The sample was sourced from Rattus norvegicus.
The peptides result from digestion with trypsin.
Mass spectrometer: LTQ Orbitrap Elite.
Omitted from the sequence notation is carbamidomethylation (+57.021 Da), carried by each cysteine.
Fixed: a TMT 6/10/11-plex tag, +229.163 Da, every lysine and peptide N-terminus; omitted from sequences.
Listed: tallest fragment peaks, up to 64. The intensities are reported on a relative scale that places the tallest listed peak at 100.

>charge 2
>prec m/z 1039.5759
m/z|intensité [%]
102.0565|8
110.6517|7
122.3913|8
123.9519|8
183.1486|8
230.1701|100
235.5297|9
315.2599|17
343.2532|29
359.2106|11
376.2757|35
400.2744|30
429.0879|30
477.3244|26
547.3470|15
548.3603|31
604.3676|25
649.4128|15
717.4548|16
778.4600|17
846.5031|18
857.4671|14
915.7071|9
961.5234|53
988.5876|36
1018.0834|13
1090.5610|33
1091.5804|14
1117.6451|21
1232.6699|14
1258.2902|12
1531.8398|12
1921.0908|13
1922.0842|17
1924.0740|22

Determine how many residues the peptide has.
15 residues.

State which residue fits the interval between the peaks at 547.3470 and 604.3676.
The residue matching the gap of 57.0206 is glycine (G), residue mass 57.0215.

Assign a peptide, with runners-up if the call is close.
#1 LGFGLEDEPLETATK [very high, 99%]

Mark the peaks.
m/z 230.1701: whole tag
m/z 961.5234: b7
m/z 988.5876: y7
m/z 376.2757: y1
m/z 1090.5610: b8
m/z 548.3603: y3
m/z 400.2744: b2
m/z 343.2532: b1
m/z 477.3244: y2
m/z 604.3676: b4
m/z 1117.6451: y8
m/z 846.5031: b6
m/z 315.2599: a1
m/z 778.4600: y5
m/z 717.4548: b5
m/z 547.3470: b3
m/z 649.4128: y4
m/z 1232.6699: y9
m/z 102.0565: imm(E)

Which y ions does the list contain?
y1, y2, y3, y4, y5, y7, y8 and y9.

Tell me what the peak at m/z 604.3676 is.
Peak at m/z 604.3676, assigned b4: the first 4 residues (LGFG), charge 1+.

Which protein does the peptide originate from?
Erlin-2 (Erlin2, B5DEH2), residues 323 to 337.

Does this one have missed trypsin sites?
No, none.